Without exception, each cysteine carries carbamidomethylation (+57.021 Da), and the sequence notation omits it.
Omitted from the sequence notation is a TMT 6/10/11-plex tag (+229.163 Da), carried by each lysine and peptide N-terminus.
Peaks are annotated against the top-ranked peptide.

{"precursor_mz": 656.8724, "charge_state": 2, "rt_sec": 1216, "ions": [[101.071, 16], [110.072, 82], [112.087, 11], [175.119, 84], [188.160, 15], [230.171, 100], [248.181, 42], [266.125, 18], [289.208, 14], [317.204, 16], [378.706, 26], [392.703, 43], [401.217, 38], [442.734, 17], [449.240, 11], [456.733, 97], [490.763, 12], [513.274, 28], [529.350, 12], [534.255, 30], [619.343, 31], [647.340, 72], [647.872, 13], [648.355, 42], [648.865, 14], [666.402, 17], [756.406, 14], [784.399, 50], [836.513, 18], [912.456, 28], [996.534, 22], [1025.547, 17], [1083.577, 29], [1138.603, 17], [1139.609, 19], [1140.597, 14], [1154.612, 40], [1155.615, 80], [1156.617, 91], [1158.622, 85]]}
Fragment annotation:
  175.119 y1
  529.350 y4
  666.402 y5
  836.513 y7
  996.534 y8
  317.204 b1
  534.255 b3
  647.340 b4
  784.399 b5
  392.703 b5++
  912.456 b6
  456.733 b6++
  1025.547 b7
  513.274 b7++
  289.208 a1
  449.240 a2
  619.343 a4
  756.406 a5
  647.872 precursor-H2O++
  648.355 precursor-NH3++
  266.125 int. HQ
  101.071 imm Q
  110.072 imm H
  112.087 imm R-NH3
  230.171 tag ion
Suggested sequence: SCGLHQLLR
Posterior probability: 0.99
Elemental formula: C53[13C]4H98N17[15N]O15S
Calculated mass: 1311.7284 Da
Precursor mass error: +1.4 ppm
Explained intensity: 62%
Bond coverage: 8 of 8
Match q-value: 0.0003
Order not shown by the fragments: none

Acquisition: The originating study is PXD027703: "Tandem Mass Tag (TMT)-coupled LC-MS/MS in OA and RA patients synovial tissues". The analysed material came from Homo sapiens. Experimental condition: run type: fraction series; material: synovial tissue; mixed groups: rheumatoid arthritis pools and osteoarthritis pools; extract: high pH reversed-phase peptide fraction. Digestion was done with trypsin. The mass spectrometer used was Q Exactive, with HCD as the fragmentation method.